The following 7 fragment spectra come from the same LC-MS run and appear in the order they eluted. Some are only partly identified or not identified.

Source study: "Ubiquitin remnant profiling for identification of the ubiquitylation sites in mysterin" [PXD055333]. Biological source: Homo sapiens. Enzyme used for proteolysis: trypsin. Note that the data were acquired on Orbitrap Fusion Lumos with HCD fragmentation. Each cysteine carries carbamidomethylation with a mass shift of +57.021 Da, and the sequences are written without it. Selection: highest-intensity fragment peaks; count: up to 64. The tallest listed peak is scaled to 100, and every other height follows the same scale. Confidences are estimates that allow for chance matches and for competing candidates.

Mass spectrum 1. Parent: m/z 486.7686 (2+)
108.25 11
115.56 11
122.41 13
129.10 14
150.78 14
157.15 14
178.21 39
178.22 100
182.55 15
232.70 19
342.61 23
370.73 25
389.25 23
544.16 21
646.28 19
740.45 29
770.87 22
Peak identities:
389.25 y2 +K(gg)K
740.45 y5 +THL
370.73 y5 2+
129.10 y1-H2O
Peptide candidates: {"MTTHLK(gg)K": "85%", "MTTHLKK(gg)": "5%"}
Positional isomers that this scan does not fully resolve.
Precursor error: +0.4 ppm
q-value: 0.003
From protein: Small ubiquitin-related modifier 1 (SUMO1, P63165)

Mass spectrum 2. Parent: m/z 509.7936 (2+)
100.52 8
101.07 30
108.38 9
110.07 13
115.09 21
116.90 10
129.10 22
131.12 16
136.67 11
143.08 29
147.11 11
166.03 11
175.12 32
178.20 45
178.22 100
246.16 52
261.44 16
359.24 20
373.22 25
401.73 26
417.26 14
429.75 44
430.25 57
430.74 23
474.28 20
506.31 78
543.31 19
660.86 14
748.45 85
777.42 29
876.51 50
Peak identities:
175.12 y1 +R
246.16 y2 +A
359.24 y3 +L
506.31 y4 +F
748.45 y5 +K(gg)
876.51 y6 +Q
474.28 y7 2+ +A
143.08 b2 +AA
430.25 y6-NH3 2+
115.09 a2
101.07 imm. Q
Peptide candidates: {"AAQK(gg)FLAR": "99%"}
Precursor error: +0.7 ppm
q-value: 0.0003
From protein: BRI3-binding protein (BRI3BP, Q8WY22)

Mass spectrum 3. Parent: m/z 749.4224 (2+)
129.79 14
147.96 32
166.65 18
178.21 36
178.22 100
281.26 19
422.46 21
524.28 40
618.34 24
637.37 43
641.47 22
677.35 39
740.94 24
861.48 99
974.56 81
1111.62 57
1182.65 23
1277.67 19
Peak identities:
677.35 y5
861.48 y7 +IA
974.56 y8 +I
1111.62 y9 +H
1182.65 y10 +A
524.28 b5
637.37 b6 +I
Peptide candidates: {"TTLAHIIASNSK(gg)K": "80%", "TTLAHIIASNSKK(gg)": "5%"}
Positional isomers that this scan does not fully resolve.
From protein: ATPase WRNIP1 (WRNIP1, Q96S55)

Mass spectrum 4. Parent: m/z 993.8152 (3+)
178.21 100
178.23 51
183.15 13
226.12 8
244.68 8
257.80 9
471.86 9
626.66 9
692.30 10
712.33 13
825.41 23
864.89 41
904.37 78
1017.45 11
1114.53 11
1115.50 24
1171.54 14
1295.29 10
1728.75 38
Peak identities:
692.30 y6
904.37 y8 +PD
1017.45 y9 +I
1728.75 y14
864.89 y14 2+
1171.54 y20 2+
712.33 internal PQEK(gg)D
825.41 internal PQEK(gg)DI
Peptide candidates: {"GIAPIWISGENIPQEK(gg)DIPDCPCGAK": "60%", "none of these": "40%"}

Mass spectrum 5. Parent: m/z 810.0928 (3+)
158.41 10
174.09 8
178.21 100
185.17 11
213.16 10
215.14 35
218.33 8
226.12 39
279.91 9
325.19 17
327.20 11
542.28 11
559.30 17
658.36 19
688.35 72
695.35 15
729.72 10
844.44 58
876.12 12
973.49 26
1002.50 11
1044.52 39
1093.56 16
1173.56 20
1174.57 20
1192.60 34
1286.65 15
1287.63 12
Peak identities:
688.35 y6
844.44 y8 +GV
973.49 y9 +E
1044.52 y10 +A
1173.56 y11 +E
1286.65 y12 +L
1093.56 y19 2+
215.14 a2
226.12 internal PQ
325.19 internal PQV
658.36 internal PQVSFV
1174.57 y11 13C
Peptide candidates: {"ELPQVSFVK(gg)LEAEGVPEVSEK": "90%"}
Precursor error: +1.3 ppm
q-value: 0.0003
From protein: Glutaredoxin-3 (GLRX3, O76003)

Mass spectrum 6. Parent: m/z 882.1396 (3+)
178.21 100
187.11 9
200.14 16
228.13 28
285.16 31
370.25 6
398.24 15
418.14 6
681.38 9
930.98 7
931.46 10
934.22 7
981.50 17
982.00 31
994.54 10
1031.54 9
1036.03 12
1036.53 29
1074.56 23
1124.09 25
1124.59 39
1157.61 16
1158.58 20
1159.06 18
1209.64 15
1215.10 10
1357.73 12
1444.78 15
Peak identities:
681.38 y6
994.54 y8 +AK(gg)
1157.61 y9 +Y
1357.73 y11 +SL
930.98 y16 2+
981.50 y17 2+ +T
1074.56 y19 2+ +SV
1124.09 y20 2+ +V
228.13 b2 +NL
285.16 b3 +G
398.24 b4 +I
200.14 a2
370.25 a4
187.11 internal VS
982.00 y17 2+ 13C
1124.59 y20 2+ 13C
Peptide candidates: {"NLGIVSVTSTDISSLYAK(gg)AQHVAR": "90%"}
Precursor error: -0.4 ppm
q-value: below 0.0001
From protein: tRNA (guanine(27)-N(2))-dimethyltransferase (TRMT1L, Q7Z2T5)

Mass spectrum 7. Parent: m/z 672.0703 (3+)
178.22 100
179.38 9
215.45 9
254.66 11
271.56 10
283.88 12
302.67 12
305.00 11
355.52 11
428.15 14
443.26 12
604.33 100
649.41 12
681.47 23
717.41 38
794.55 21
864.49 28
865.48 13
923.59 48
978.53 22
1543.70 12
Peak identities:
604.33 y6
302.67 y6 2+
717.41 y7 +L
864.49 y8 +F
978.53 y9 +N
681.47 b5
794.55 b6 +L
923.59 b7 +E
649.41 b10 2+ +LNF
Peptide candidates: {"LK(gg)LVLLELNFLPTTGTK": "90%"}
Precursor error: +0.8 ppm
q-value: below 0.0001
From protein: 26S proteasome non-ATPase regulatory subunit 8 (PSMD8, P48556)